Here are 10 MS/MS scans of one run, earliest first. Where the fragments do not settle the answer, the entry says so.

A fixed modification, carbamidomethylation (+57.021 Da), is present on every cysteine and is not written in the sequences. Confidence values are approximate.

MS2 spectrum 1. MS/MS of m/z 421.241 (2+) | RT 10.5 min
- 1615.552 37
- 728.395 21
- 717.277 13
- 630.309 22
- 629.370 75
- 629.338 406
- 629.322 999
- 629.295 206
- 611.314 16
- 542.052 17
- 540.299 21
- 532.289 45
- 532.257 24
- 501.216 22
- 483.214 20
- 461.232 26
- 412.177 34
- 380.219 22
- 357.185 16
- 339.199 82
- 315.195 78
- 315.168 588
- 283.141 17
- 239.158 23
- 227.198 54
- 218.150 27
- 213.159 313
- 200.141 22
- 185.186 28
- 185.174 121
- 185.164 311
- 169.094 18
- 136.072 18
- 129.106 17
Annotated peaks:
mz,ion
169.094,int(PA)
185.164,a2
200.141,y2-H2O
213.159,b2
218.150,y2
283.141,int(PAN)
315.168,y6++
412.177,int(PANE)
461.232,y4
483.214,int(PANEA)
532.257,y5
611.314,y6-H2O
629.322,y6
728.395,y7
Proposed sequence: IVPANEAK (0.95)

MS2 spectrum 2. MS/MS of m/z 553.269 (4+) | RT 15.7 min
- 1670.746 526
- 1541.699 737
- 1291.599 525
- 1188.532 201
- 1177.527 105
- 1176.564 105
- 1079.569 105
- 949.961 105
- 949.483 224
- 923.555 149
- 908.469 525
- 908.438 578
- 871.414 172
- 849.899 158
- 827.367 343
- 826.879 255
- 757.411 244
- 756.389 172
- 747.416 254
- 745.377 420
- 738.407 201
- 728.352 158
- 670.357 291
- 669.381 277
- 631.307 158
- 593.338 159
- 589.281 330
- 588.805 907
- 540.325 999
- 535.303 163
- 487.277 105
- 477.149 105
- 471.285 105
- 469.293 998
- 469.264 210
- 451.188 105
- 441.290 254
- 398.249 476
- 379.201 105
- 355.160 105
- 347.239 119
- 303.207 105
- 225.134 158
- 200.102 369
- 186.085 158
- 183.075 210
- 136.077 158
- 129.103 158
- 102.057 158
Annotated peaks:
mz,ion
102.057,E immonium
129.103,y1-H2O
136.077,Y immonium
347.239,y3
398.249,b4
441.290,a5
451.188,int(AESY)
469.293,b5
535.303,y5
540.325,b6
588.805,y11++
669.381,b7
738.407,b8-H2O
756.389,b8
826.879,y15-H2O++
827.367,y15-NH3++
871.414,y16++
1176.564,y11
1291.599,y12
1541.699,y14
1670.746,y15
Proposed sequence: RAAVAAESYDPEKDDGSTTVK (0.90)

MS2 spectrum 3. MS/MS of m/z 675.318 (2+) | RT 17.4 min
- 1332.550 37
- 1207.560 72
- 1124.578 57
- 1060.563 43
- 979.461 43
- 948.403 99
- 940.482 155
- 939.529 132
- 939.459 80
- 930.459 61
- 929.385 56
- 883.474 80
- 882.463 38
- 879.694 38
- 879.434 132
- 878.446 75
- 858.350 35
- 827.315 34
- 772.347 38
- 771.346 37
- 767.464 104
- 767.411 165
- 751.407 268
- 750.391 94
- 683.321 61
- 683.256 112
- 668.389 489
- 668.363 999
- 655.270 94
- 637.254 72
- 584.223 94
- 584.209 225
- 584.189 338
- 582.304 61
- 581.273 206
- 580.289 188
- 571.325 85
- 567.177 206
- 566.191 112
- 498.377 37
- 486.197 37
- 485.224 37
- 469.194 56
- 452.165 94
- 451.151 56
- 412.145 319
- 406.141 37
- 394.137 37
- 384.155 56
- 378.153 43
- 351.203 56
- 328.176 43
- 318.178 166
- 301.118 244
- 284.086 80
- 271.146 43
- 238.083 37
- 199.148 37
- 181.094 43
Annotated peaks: none made
Proposed sequence: no reliable match

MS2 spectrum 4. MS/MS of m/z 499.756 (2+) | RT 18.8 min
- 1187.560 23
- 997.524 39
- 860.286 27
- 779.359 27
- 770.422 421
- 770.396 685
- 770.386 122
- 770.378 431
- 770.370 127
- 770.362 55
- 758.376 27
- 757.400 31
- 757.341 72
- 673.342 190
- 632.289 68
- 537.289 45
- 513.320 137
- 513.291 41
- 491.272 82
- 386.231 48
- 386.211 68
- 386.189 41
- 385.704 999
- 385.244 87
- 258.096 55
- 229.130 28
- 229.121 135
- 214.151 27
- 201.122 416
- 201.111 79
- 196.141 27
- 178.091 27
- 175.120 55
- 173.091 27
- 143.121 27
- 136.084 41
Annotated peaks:
mz,ion
175.120,y1
201.122,a2
229.121,b2
258.096,int(PC)
385.244,y3
385.704,y6++
386.211,y6++ isotope
513.320,y4
673.342,y5
770.396,y6
Proposed sequence: DIPCQPLR (0.99)

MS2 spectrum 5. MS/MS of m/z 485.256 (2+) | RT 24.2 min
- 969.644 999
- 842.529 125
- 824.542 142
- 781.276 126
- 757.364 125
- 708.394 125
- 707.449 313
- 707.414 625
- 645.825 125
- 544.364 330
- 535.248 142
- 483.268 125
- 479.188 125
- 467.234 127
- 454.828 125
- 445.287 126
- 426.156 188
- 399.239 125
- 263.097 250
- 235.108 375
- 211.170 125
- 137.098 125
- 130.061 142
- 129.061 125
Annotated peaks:
mz,ion
235.108,a2
263.097,b2
426.156,b3
445.287,y4
544.364,y5
707.414,y6
Proposed sequence: DFYVANIK (0.70)

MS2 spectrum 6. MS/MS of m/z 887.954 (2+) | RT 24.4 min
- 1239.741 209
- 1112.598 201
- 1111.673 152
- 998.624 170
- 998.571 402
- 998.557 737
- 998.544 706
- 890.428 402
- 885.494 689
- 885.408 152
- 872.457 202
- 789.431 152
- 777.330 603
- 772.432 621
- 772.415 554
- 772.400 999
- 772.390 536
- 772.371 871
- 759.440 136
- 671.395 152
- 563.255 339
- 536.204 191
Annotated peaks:
mz,ion
536.204,b5
772.390,y7
777.330,b7
885.494,y8
890.428,b8
998.557,y9
1111.673,y10
1239.741,y11
Proposed sequence: DVSSM(ox)QIIIPQSEVGR (0.90)

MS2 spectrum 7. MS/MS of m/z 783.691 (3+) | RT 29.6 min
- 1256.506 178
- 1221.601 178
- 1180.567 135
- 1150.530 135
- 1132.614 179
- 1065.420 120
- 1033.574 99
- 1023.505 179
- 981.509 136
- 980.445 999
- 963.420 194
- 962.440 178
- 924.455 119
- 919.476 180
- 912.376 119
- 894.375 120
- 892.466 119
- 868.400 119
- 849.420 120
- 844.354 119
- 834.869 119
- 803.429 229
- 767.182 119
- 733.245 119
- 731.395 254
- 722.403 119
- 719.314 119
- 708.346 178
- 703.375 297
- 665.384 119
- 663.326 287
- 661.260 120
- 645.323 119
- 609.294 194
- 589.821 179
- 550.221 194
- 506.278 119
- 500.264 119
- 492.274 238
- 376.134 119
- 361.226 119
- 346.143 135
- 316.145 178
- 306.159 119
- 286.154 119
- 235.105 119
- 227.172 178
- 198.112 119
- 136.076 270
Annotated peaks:
mz,ion
136.076,Y immonium
227.172,int(LL)
235.105,b2
306.159,y2
316.145,int(SDL)
346.143,y6-NH3++
506.278,y4
645.323,b6-H2O
663.326,b6
708.346,y6
719.314,y14-H2O++
834.869,y16-H2O++
894.375,b8
962.440,y9-H2O
963.420,b9-H2O
980.445,y9
1150.530,y11
1221.601,y12
1256.506,b12
Proposed sequence: AYSDLLACSM(ox)AGLGTNDSSLMR (0.90)

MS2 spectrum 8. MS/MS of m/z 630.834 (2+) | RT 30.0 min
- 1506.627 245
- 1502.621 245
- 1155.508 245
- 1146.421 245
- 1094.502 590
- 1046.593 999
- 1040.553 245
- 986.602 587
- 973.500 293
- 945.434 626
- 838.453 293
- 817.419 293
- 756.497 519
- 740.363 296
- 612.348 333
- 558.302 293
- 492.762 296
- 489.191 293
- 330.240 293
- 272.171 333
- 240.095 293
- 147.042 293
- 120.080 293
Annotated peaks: none made
Proposed sequence: unidentified

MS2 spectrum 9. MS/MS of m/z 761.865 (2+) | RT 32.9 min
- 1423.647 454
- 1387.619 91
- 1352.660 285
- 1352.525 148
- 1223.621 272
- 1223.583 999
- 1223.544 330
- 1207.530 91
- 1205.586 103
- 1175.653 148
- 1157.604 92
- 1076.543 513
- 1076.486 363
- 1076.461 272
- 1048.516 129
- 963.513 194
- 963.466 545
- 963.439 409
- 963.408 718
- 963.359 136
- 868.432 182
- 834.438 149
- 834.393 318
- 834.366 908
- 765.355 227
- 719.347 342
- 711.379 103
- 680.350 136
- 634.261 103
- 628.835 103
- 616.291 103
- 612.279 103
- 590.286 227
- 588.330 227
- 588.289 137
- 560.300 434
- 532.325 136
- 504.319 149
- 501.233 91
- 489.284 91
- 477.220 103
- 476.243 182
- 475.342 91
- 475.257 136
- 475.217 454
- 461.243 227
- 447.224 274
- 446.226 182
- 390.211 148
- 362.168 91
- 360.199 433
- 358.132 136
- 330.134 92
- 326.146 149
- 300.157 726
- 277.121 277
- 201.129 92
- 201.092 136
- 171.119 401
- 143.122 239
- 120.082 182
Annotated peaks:
mz,ion
120.082,F immonium
143.122,a2
171.119,b2
277.121,int(EF)
300.157,b3
360.199,y3
447.224,b4
461.243,int(AEFL)
475.217,y4
560.300,b5
588.330,y5
612.279,y10++
719.347,y6
834.366,y7
963.408,y8
1048.516,b9
1076.486,y9
1205.586,y10-H2O
1223.583,y10
1352.660,y11
1423.647,y12
Proposed sequence: VAEFLEDMIDGQR (0.99)

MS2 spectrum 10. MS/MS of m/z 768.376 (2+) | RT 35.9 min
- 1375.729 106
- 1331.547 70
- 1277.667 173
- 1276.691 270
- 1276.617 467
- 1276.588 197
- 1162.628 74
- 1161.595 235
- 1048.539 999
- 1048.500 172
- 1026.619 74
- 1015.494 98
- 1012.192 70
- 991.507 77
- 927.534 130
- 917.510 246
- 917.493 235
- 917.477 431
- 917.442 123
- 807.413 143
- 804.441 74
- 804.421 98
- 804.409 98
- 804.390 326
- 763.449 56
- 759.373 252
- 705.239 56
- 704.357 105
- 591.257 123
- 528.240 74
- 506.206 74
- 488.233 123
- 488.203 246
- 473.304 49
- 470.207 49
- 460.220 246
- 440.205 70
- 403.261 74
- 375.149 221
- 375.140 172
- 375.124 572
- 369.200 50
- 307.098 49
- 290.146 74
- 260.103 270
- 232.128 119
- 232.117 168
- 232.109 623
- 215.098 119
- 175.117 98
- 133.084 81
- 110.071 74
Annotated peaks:
mz,ion
175.117,y1
215.098,int(VD)
232.109,a2
260.103,b2
290.146,y2
375.140,b3
460.220,a4
470.207,b4-H2O
488.203,b4
759.373,precursor-H2O++
804.409,y6
917.477,y7
1048.539,y8
1161.595,y9
1276.617,y10
1375.729,y11
Proposed sequence: CVDIMLTNWLDR (0.99)

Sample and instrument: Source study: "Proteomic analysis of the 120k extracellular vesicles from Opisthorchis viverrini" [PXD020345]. Organism of origin: Opisthorchis viverrini. Sample conditions: material: 120k extracellular vesicles from adult worm excretory/secretory products; medium: RPMI 1640 with 1% glucose; extract: intravesicular cargo proteins (sonication release); fraction: gel slice 3. Cleaved with trypsin. Instrument: TripleTOF 6600.